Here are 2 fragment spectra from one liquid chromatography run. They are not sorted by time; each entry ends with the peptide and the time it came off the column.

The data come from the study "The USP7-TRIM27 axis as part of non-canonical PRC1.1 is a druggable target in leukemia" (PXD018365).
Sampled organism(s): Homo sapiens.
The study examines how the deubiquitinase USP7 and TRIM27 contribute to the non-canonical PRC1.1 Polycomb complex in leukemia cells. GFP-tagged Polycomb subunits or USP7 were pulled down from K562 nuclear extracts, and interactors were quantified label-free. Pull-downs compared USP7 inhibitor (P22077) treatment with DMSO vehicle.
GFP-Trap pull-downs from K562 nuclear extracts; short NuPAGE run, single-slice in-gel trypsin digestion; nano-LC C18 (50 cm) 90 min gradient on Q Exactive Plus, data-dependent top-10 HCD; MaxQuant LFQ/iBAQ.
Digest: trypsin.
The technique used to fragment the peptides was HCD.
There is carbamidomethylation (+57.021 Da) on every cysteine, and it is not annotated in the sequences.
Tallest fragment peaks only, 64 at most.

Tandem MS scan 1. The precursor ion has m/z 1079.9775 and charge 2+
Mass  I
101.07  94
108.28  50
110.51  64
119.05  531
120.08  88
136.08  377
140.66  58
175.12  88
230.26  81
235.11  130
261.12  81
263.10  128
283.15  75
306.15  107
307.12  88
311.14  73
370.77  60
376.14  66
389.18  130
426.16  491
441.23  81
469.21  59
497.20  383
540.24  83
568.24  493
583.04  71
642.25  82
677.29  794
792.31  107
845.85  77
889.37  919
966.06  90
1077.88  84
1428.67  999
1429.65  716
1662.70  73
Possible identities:
1. DFYAAYPLTEVPN(deam)GSNEDR [0.98]
Ion assignments: 175.12 [y1] | 677.29 [y6] | 792.31 [y7] | 889.37 [y8] | 1428.67 [y13] | 263.10 [b2] | 426.16 [b3] | 497.20 [b4] | 568.24 [b5] | 235.11 [a2] | 469.21 [a4] | 261.12 [int YP] | 283.15 [int FY-CO] | 306.15 [int YAA] | 311.14 [int FY] | 441.23 [int PLTE] | 120.08 [immonium F] | 136.08 [immonium Y]
Eluted at 56.5 min

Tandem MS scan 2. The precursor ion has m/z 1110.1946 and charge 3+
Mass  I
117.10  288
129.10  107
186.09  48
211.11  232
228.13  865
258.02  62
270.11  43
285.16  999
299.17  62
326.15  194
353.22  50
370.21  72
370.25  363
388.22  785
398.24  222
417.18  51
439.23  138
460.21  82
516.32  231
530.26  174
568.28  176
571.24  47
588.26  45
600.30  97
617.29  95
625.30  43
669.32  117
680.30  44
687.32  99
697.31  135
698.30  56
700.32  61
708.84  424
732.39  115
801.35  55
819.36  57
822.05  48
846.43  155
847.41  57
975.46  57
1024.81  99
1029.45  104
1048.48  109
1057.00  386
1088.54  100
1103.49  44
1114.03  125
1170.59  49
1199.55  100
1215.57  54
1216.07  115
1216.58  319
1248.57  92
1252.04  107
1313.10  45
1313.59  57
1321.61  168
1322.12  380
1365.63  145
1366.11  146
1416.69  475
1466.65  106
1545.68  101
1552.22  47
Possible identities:
1. VQGISDSPN(deam)GFLPNNLEEPACLENSEKPSGK [0.85]
2. something else [0.15]
Ion assignments: 388.22 [y4] | 516.32 [y5] | 732.39 [y7] | 846.43 [y8] | 975.46 [y9] | 1088.54 [y10] | 1248.57 [y11] | 1416.69 [y13] | 708.84 [y13 2+] | 1057.00 [y19 2+] | 1215.57 [y22 2+] | 1321.61 [y24 2+] | 228.13 [b2] | 285.16 [b3] | 398.24 [b4] | 600.30 [b6] | 687.32 [b7] | 1103.49 [b11] | 1216.58 [b12] | 129.10 [y1-H2O] | 370.21 [y4-H2O] | 1048.48 [y19-NH3 2+] | 1313.10 [y24-NH3 2+] | 211.11 [b2-NH3] | 669.32 [b7-H2O] | 1199.55 [b12-NH3] | 370.25 [a4] | 186.09 [int QG] | 270.11 [int PN(deam)G] | 299.17 [int QGI] | 326.15 [int PNN] | 417.18 [int PN(deam)GF] | 439.23 [int LPNN] | 530.26 [int PN(deam)GFL] | 697.31 [int PNNLEE] | 1216.07 [y22 2+ isotope] | 1322.12 [y24 2+ isotope]
Eluted at 50.9 min